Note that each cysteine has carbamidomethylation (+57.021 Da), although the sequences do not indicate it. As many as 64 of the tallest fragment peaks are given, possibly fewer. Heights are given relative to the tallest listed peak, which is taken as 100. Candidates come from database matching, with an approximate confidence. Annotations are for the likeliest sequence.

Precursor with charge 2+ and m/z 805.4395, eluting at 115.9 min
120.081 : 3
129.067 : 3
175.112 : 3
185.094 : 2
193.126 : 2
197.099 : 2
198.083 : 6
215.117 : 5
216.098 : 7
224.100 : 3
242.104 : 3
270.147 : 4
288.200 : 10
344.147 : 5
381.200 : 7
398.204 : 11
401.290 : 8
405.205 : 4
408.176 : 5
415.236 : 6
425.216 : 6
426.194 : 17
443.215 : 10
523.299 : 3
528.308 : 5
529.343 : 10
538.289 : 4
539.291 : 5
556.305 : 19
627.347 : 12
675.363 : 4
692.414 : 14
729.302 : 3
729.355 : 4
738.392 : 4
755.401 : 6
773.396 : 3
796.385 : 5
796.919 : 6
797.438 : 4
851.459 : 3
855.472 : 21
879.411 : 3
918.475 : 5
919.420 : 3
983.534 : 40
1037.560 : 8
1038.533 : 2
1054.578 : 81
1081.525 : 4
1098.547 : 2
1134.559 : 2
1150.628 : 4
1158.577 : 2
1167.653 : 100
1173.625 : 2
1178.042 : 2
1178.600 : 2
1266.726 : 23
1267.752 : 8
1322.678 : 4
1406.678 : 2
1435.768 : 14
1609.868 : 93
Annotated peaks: [(288.20, "y2+ +IR"), (401.29, "y3+ +L"), (529.34, "y4+ +Q"), (692.41, "y5+ +Y"), (855.47, "y6+ +Y"), (983.53, "y7+ +Q"), (1054.58, "y8+ +A"), (1167.65, "y9+ +I"), (1266.73, "y10+ +V"), (129.07, "b2+ +GA"), (216.10, "b3+ +S"), (556.31, "b6+ +QVI"), (627.35, "b7+ +A"), (755.40, "b8+ +Q"), (918.48, "b9+ +Y"), (1081.53, "b10+ +Y"), (1322.68, "b12+ +QL"), (1435.77, "b13+ +I"), (1037.56, "y8-NH3+"), (1150.63, "y9-NH3+"), (425.22, "b5-H2O+"), (426.19, "b5-NH3+"), (538.29, "b6-H2O+"), (539.29, "b6-NH3+"), (738.39, "b8-NH3+"), (796.92, "p-NH3++"), (1609.87, "p+")]
Proposed sequence: GASQVIAQYYQLIR
Reliability: confident
Other candidates: none found
Modifications: none
Molecular formula: C73H116N20O21
Monoisotopic mass: 1608.8624 Da
Observed mass: 1608.864 Da

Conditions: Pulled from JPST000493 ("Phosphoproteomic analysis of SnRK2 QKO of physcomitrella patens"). Sample conditions: organism: Physcomitrella patens. The digest was prepared with trypsin. Which instrument? TripleTOF 5600.